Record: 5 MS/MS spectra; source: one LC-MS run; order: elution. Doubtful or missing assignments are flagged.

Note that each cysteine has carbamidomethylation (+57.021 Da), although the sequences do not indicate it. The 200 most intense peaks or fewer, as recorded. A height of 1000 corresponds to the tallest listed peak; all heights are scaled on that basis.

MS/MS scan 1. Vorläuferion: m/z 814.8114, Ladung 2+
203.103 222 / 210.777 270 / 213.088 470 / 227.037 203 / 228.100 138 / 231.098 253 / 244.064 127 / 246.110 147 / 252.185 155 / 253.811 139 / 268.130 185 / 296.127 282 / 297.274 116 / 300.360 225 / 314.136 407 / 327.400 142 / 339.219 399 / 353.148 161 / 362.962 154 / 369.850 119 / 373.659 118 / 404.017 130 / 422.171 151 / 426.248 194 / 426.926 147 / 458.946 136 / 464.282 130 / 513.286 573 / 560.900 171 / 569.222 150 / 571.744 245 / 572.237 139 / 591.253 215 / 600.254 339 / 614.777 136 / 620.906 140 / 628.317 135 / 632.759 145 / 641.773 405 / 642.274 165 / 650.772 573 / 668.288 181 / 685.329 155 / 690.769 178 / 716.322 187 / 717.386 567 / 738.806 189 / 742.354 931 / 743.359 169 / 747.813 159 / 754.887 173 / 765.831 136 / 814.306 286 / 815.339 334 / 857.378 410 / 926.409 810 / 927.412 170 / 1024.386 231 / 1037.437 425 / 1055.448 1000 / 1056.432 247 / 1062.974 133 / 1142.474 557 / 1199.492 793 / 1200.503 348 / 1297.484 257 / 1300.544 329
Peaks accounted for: 252.185 = y(2) +TK(+4) | 339.219 = y(3) +S | 426.248 = y(4) +S | 513.286 = y(5) +S | 628.317 = y(6) +D | 685.329 = y(7) +G | 742.354 = y(8) +G | 857.378 = y(9) +D | 1024.386 = y(10) +S(ph) | 1297.484 = y(13) +GSE | 231.098 = b(2) +ET | 926.409 = y(10)-H3PO4 | 1055.448 = y(11)-H3PO4 | 1142.474 = y(12)-H3PO4 | 571.744 = y(12)-H3PO4^2+ | 1199.492 = y(13)-H3PO4 | 600.254 = y(13)-H3PO4^2+ | 1300.544 = y(14)-H3PO4 | 650.772 = y(14)-H3PO4^2+ | 690.769 = y(14)-H2O^2+ | 213.088 = b(2)-H2O | 314.136 = b(3)-H2O | 203.103 = a(2) | 765.831 = parent-H3PO4^2+ | 228.100 = TGS-H2O internal | 246.110 = TGS internal | 743.359 = y(8) isotope | 927.412 = y(10)-H3PO4 isotope | 1200.503 = y(13)-H3PO4 isotope
ID: ETTGSES(ph)DGGDSSSTK(+4)
Confidence in the match: 98%
Mass error: +2.8 ppm; Bond coverage: 11 of 15; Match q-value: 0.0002; Protein: SH3 domain-containing kinase-binding protein 1 (SH3KBP1, Q96B97); Residues: 177-192

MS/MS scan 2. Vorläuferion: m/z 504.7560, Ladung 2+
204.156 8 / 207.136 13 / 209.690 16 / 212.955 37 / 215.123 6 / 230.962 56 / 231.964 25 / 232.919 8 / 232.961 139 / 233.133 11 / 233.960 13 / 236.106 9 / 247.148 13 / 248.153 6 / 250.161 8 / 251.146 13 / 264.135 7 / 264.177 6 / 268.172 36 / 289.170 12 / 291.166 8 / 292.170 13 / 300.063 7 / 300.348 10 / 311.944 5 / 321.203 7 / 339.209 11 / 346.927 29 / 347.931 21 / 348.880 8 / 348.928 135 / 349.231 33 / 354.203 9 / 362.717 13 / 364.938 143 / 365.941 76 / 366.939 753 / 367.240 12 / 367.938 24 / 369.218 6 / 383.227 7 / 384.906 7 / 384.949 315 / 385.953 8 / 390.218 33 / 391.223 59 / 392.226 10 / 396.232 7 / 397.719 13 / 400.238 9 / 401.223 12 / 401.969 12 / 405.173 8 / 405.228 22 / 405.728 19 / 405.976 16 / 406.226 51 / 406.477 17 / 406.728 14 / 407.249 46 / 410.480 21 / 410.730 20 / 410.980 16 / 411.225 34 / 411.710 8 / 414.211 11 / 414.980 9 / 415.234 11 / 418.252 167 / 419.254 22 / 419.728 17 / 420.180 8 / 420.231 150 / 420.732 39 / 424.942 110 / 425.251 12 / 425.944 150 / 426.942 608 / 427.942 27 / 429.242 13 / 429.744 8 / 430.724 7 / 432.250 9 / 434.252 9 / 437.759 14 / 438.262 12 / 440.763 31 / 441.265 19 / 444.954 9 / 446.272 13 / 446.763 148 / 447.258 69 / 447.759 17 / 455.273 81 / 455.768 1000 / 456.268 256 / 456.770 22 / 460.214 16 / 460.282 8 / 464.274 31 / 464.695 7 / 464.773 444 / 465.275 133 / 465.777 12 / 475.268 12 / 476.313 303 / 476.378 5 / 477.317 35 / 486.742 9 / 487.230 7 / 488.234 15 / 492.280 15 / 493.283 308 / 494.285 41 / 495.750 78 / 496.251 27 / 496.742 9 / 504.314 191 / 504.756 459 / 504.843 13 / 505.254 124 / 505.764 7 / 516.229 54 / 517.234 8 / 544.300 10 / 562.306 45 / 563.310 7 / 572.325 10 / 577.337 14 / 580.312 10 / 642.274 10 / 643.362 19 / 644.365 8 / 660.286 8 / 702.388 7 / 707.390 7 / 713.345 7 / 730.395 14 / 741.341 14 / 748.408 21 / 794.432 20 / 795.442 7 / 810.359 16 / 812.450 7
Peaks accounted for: 268.172 = y(2) +SR(+6) | 339.209 = y(3) +A | 396.232 = y(4) +G | 493.283 = y(5) +P | 247.148 = y(5)^2+ | 660.286 = y(6) +S(ph) | 411.710 = y(7)^2+ +R(+6) | 349.231 = b(3) +VSR(+6) | 516.229 = b(4) +S(ph) | 741.341 = b(7) +PGA | 250.161 = y(2)-H2O | 251.146 = y(2)-NH3 | 562.306 = y(6)-H3PO4 | 642.274 = y(6)-H2O | 362.717 = y(7)-H3PO4^2+ | 418.252 = b(4)-H3PO4 | 572.325 = b(6)-H3PO4 | 643.362 = b(7)-H3PO4 | 730.395 = b(8)-H3PO4 | 810.359 = b(8)-H2O | 488.234 = a(4) | 713.345 = a(7) | 455.768 = parent-H3PO4^2+ | 495.750 = parent-H2O^2+ | 504.756 = parent^2+ | 419.254 = b(4)-H3PO4 isotope | 456.268 = parent-H3PO4^2+ isotope | 456.770 = parent-H3PO4^2+ 2nd isotope | 494.285 = y(5) isotope | 496.251 = parent-H2O^2+ isotope | 505.254 = parent^2+ isotope | 517.234 = b(4) isotope | 563.310 = y(6)-H3PO4 isotope | 644.365 = b(7)-H3PO4 isotope
ID: VSR(+6)S(ph)PGASR(+6)
Confidence in the match: 99%
Mass error: +2.2 ppm; Bond coverage: 6 of 8; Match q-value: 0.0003; Protein: Splicing factor, suppressor of white-apricot homolog (SFSWAP, Q12872); Residues: 831-839

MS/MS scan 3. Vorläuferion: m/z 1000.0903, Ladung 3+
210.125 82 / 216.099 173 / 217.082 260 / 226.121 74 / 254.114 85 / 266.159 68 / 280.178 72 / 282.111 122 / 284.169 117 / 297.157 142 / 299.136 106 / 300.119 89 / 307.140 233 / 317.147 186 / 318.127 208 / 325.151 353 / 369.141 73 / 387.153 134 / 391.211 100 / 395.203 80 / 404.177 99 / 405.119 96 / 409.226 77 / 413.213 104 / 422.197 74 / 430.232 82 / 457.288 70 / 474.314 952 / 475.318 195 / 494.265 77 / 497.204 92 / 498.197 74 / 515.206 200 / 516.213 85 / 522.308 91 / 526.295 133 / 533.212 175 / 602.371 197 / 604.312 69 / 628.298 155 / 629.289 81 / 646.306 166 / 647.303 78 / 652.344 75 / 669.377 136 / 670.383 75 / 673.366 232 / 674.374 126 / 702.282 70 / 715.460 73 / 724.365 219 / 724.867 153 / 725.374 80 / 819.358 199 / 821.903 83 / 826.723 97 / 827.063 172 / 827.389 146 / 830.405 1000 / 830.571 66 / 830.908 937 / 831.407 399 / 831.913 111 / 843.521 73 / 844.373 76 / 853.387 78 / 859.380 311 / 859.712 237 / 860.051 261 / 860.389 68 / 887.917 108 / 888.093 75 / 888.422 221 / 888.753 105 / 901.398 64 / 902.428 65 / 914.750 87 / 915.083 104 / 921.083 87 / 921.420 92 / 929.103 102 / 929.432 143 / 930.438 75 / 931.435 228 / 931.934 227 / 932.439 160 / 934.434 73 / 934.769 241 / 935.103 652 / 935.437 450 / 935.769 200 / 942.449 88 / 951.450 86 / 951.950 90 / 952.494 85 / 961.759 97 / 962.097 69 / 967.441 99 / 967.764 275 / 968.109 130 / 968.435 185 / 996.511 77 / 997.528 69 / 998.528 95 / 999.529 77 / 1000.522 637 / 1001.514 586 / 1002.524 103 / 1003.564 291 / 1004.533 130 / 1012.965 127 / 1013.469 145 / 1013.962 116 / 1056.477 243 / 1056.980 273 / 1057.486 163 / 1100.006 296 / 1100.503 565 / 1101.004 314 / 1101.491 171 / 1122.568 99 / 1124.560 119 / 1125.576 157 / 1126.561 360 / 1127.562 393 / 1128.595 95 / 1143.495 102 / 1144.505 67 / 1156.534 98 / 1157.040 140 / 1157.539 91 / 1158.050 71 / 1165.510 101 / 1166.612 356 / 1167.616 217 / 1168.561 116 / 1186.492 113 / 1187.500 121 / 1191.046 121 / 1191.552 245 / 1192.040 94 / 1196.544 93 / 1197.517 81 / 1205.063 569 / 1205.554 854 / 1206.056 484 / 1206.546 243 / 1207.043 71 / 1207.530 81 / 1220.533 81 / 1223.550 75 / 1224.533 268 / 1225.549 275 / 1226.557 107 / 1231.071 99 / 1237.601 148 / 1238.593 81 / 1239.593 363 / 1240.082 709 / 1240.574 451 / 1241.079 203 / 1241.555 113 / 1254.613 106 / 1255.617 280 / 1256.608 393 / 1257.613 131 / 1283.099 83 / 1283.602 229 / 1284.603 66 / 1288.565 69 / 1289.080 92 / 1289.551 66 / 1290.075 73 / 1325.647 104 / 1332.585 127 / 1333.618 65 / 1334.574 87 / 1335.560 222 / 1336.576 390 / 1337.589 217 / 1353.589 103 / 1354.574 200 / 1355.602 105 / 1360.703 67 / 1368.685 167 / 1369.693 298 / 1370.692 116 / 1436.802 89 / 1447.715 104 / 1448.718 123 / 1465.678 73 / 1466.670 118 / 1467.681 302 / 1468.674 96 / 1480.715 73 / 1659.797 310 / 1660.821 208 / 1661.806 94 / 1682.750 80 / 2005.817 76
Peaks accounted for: 474.314 = y(4) | 602.371 = y(5) +Q | 715.460 = y(6) +L | 843.521 = y(7) +Q | 1166.612 = y(9) +YC | 652.344 = y(10)^2+ +H | 1360.703 = y(11) +G | 1447.715 = y(12) +S | 724.365 = y(12)^2+ | 1659.797 = y(14) +PD | 830.405 = y(14)^2+ | 887.917 = y(15)^2+ +D | 931.435 = y(16)^2+ +S | 1012.965 = y(17)^2+ +Y | 1056.477 = y(18)^2+ +S | 1100.006 = y(19)^2+ +S | 1156.534 = y(20)^2+ +L | 1288.565 = y(22)^2+ +PS(ph) | 457.288 = y(4)-NH3 | 821.903 = y(14)-NH3^2+ | 1191.046 = y(21)-H3PO4^2+ | 1239.593 = y(22)-H3PO4^2+ | 1283.099 = y(23)-H3PO4^2+ | 325.151 = b(4)-H3PO4 | 405.119 = b(4)-H2O | 422.197 = b(5)-H3PO4 | 702.282 = b(7)-H3PO4 | 967.441 = parent-H3PO4^3+ | 282.111 = SDP-H2O internal | 300.119 = SDP internal | 475.318 = y(4) isotope | 724.867 = y(12)^2+ isotope | 725.374 = y(12)^2+ 2nd isotope | 830.908 = y(14)^2+ isotope | 831.407 = y(14)^2+ 2nd isotope | 831.913 = y(14)^2+ 3rd isotope | 888.422 = y(15)^2+ isotope | 931.934 = y(16)^2+ isotope | 932.439 = y(16)^2+ 2nd isotope | 1013.469 = y(17)^2+ isotope | 1013.962 = y(17)^2+ 2nd isotope | 1056.980 = y(18)^2+ isotope | 1057.486 = y(18)^2+ 2nd isotope | 1100.503 = y(19)^2+ isotope | 1101.004 = y(19)^2+ 2nd isotope | 1157.040 = y(20)^2+ isotope | 1157.539 = y(20)^2+ 2nd isotope | 1158.050 = y(20)^2+ 3rd isotope | 1167.616 = y(9) isotope | 1191.552 = y(21)-H3PO4^2+ isotope | 1283.602 = y(23)-H3PO4^2+ isotope | 1448.718 = y(12) isotope
ID: AS(ph)PSPS(ph)LSSYSDPDSGHYCQLQPPVR(+6)
Confidence in the match: 50%
Not ruled out: ASPS(ph)PS(ph)LSSYSDPDSGHYCQLQPPVR(+6) [40%]; AS(ph)PS(ph)PSLSSYSDPDSGHYCQLQPPVR(+6) [5%]
The doubt is over which residue is modified.
Protein: SH2 domain-containing protein 3C (SH2D3C, Q8N5H7); Residues: 478-503

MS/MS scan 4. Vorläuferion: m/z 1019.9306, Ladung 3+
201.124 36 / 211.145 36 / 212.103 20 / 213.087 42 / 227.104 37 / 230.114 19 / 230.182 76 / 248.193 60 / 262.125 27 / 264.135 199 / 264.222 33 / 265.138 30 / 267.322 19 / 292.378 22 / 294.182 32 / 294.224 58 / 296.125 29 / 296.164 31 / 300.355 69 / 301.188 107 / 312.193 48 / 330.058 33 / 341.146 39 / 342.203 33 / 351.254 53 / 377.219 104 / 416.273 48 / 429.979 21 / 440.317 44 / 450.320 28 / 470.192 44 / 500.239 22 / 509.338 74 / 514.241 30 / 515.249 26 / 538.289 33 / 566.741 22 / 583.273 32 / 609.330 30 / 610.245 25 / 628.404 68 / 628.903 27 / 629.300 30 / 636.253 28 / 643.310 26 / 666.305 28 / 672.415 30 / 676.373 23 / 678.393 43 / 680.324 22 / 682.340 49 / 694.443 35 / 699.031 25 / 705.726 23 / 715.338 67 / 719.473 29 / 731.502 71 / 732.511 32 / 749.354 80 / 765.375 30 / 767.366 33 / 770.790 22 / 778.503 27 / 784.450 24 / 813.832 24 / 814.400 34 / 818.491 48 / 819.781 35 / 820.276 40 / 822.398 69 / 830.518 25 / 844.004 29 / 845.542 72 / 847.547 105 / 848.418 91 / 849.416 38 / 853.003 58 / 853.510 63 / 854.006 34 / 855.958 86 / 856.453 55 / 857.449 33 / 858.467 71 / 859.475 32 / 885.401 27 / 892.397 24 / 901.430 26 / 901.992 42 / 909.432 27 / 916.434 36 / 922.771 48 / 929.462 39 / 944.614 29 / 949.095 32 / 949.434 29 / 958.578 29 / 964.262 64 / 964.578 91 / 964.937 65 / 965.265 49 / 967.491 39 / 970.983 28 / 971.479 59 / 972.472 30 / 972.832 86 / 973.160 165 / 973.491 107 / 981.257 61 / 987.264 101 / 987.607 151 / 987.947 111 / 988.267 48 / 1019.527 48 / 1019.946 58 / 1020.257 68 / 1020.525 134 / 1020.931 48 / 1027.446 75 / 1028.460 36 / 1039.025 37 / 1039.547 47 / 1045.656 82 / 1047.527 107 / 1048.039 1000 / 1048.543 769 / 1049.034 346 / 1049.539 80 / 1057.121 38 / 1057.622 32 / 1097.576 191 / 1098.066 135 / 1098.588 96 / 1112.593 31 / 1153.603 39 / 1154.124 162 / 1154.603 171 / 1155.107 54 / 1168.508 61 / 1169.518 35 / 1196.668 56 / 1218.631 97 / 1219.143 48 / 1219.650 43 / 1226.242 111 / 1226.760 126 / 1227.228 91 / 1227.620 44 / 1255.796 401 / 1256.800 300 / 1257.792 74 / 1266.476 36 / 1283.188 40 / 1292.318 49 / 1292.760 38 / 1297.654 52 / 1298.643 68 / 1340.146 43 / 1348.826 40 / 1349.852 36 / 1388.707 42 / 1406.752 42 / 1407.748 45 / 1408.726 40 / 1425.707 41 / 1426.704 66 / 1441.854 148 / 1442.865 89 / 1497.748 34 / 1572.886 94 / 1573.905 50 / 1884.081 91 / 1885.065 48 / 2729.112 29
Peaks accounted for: 264.222 = y(2) +LK(+4) | 351.254 = y(3) +S | 450.320 = y(4) +V | 731.502 = y(7) +PAL | 845.542 = y(8) +N | 944.614 = y(9) +V | 1045.656 = y(10) +T | 1255.796 = y(12) +PI | 628.404 = y(12)^2+ | 1441.854 = y(14) +GE | 1572.886 = y(15) +M | 1884.081 = y(18) +PTI | 1057.121 = y(20)^2+ +PK(+4) | 1226.242 = y(23)^2+ +PIQ | 1348.826 = y(25)^2+ +LK(+4) | 964.262 = y(27)^3+ +PP | 901.992 = b(16)^2+ | 264.135 = b(3)-H3PO4 | 377.219 = b(4)-H3PO4 | 509.338 = b(5)-H3PO4 | 719.473 = b(7)-H3PO4 | 847.547 = b(8)-H3PO4 | 678.393 = b(12)-NH3^2+ | 694.443 = b(13)-H3PO4^2+ | 853.003 = b(16)-H3PO4^2+ | 987.264 = parent-H3PO4^3+ | 294.182 = PTI-H2O internal | 312.193 = PTI internal | 440.317 = PPLK(+4) internal | 629.300 = PTIMGE internal | 265.138 = b(3)-H3PO4 isotope | 628.903 = y(12)^2+ isotope | 732.511 = y(7) isotope | 853.510 = b(16)-H3PO4^2+ isotope | 854.006 = b(16)-H3PO4^2+ 2nd isotope | 987.607 = parent-H3PO4^3+ isotope | 987.947 = parent-H3PO4^3+ 2nd isotope | 1057.622 = y(20)^2+ isotope | 1256.800 = y(12) isotope | 1442.865 = y(14) isotope
ID: S(ph)PPLK(+4)PIQPK(+4)PTIMGEPITVNPALVSLK(+4)
Confidence in the match: 90%
Mass error: +6.4 ppm; Bond coverage: 15 of 27; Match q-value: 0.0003; Protein: Zinc finger protein 608 (ZNF608, Q9ULD9); Residues: 782-809

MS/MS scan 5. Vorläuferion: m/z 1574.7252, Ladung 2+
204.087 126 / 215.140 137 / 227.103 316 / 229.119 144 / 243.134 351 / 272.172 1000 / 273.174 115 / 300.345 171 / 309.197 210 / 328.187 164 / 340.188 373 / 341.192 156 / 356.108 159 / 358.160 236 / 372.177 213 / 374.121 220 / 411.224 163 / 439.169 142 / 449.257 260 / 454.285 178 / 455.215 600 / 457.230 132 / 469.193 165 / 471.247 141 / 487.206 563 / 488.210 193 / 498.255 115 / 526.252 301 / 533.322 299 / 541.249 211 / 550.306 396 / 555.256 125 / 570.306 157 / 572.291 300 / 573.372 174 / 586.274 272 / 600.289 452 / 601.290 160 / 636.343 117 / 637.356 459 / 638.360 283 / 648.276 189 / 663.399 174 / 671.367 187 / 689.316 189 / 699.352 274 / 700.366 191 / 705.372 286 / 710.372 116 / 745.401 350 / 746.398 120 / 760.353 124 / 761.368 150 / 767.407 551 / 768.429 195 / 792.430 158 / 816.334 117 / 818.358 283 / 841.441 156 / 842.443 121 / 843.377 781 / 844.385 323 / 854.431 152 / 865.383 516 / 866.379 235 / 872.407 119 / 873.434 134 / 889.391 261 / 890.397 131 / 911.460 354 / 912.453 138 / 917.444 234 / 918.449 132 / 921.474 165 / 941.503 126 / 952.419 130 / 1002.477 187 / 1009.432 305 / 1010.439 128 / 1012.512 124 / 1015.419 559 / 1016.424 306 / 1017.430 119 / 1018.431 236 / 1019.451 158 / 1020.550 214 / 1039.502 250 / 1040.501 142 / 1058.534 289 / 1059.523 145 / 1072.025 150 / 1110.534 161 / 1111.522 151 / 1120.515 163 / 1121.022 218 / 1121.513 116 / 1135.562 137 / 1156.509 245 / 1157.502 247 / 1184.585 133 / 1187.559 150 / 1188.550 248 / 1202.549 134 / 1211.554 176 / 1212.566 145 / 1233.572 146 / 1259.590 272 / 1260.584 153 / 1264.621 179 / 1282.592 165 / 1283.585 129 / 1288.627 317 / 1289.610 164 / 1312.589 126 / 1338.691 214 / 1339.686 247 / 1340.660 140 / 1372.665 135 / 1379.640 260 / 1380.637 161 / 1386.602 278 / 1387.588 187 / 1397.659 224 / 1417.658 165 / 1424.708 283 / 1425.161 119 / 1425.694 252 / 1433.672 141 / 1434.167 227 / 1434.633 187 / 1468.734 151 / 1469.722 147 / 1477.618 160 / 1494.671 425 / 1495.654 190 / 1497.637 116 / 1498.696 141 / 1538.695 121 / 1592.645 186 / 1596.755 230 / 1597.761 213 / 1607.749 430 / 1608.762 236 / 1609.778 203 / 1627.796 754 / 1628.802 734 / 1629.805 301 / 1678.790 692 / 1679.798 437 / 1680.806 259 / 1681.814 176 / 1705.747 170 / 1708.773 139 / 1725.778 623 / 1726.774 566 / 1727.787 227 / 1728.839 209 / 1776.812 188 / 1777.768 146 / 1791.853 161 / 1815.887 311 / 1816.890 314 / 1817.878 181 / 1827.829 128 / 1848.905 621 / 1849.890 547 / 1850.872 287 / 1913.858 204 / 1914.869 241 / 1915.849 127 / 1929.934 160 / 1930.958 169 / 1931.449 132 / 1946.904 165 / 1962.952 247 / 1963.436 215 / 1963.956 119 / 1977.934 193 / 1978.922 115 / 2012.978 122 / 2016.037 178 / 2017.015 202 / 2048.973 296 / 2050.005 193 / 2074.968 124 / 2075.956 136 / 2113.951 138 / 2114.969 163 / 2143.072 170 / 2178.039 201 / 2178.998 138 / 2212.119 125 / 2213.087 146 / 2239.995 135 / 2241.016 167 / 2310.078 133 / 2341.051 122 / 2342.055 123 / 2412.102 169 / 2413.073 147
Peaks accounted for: 309.197 = y(2) +QR(+6) | 648.276 = y(5) +TAS(ph) | 761.368 = y(6) +L | 1019.451 = y(8) +EE | 1233.572 = y(10) +DV | 1477.618 = y(12) +DE | 1592.645 = y(13) +D | 1705.747 = y(14) +L | 1946.904 = y(17) +GLA | 411.224 = b(4) | 710.372 = b(7) +LDA | 873.434 = b(8) +Y | 1002.477 = b(9) +E | 1202.549 = b(11) +AE | 1259.590 = b(12) +G | 1372.665 = b(13) +L | 1915.849 = b(18) | 449.257 = y(4)-H3PO4 | 550.306 = y(5)-H3PO4 | 663.399 = y(6)-H3PO4 | 792.430 = y(7)-H3PO4 | 872.407 = y(7)-H2O | 921.474 = y(8)-H3PO4 | 1020.550 = y(9)-H3PO4 | 1135.562 = y(10)-H3PO4 | 1264.621 = y(11)-H3PO4 | 1379.640 = y(12)-H3PO4 | 1494.671 = y(13)-H3PO4 | 1607.749 = y(14)-H3PO4 | 1678.790 = y(15)-H3PO4 | 1791.853 = y(16)-H3PO4 | 1848.905 = y(17)-H3PO4 | 1977.934 = y(18)-H3PO4 | 2048.973 = y(19)-H3PO4 | 2178.039 = y(20)-H3PO4 | 2341.051 = y(21)-H3PO4 | 2412.102 = y(22)-H3PO4 | 1433.672 = y(26)-H3PO4^2+ | 1425.694 = b(14)-H2O | 340.188 = IPE internal | 358.160 = ELD internal | 372.177 = EEL internal | 455.215 = PELD internal | 471.247 = VEEL internal | 526.252 = PELDA internal | 689.316 = PELDAY internal | 341.192 = IPE internal isotope | 1260.584 = b(12) isotope | 1380.637 = y(12)-H3PO4 isotope | 1434.167 = y(26)-H3PO4^2+ isotope | 1608.762 = y(14)-H3PO4 isotope | 1609.778 = y(14)-H3PO4 2nd isotope | 1679.798 = y(15)-H3PO4 isotope | 1680.806 = y(15)-H3PO4 2nd isotope | 1681.814 = y(15)-H3PO4 3rd isotope | 1978.922 = y(18)-H3PO4 isotope | 2342.055 = y(21)-H3PO4 isotope
ID: AIPELDAYEAEGLALDDEDVEELTAS(ph)QR(+6)
Confidence in the match: 98%
Mass error: +7.7 ppm; Bond coverage: 15 of 27; Protein: DNA replication licensing factor MCM2 (MCM2, P49736); Residues: 83-110

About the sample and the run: Sample origin: Homo sapiens. Proteolytic enzyme: trypsin. The instrument was Q Exactive HF-X, and the fragmentation method was HCD.